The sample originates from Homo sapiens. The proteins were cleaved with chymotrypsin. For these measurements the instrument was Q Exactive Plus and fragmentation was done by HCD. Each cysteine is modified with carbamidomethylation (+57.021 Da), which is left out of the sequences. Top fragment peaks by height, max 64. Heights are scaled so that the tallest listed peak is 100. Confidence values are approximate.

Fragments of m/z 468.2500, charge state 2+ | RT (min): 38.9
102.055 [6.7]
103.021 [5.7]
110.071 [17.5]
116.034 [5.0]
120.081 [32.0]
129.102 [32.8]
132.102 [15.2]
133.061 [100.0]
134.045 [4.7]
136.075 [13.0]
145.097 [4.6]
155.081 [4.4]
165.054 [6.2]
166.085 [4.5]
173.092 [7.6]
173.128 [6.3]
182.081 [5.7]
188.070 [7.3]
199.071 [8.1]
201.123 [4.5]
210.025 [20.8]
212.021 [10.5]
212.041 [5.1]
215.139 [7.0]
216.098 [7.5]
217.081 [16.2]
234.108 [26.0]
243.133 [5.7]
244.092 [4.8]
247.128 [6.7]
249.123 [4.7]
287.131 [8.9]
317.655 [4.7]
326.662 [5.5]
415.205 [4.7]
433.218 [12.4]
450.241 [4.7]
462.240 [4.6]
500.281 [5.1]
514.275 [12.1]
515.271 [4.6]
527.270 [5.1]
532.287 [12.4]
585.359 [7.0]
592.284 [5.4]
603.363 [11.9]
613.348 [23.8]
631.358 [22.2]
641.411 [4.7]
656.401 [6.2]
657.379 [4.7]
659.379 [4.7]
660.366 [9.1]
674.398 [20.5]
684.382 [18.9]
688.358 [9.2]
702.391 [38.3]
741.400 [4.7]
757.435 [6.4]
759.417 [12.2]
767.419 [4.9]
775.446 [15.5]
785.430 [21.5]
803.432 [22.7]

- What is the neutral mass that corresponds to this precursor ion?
  Computed: 934.485 Da. Method: (m/z − 1.00728) × 2.

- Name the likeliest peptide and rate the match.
  EFRVVATN
Est. probability: 0.99

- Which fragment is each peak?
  {"133.061": "y1", "702.391": "b6", "120.081": "immonium F", "234.108": "y2", "613.348": "b5-H2O", "803.432": "b7", "631.358": "b5", "785.430": "b7-H2O", "674.398": "a6", "684.382": "b6-H2O", "217.081": "y2-NH3", "775.446": "a7", "532.287": "b4", "433.218": "b3", "514.275": "b4-H2O", "603.363": "a5", "287.131": "y3-H2O", "173.092": "internal AT", "216.098": "y2-H2O", "102.055": "a1", "116.034": "y1-NH3", "659.379": "y6", "249.123": "a2", "415.205": "b3-H2O", "145.097": "internal AT-CO", "155.081": "internal AT-H2O"}

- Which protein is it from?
  Contactin-1 (CNTN1, Q12860), residues 678 to 685; the same sequence is also encoded elsewhere (other genes: 1).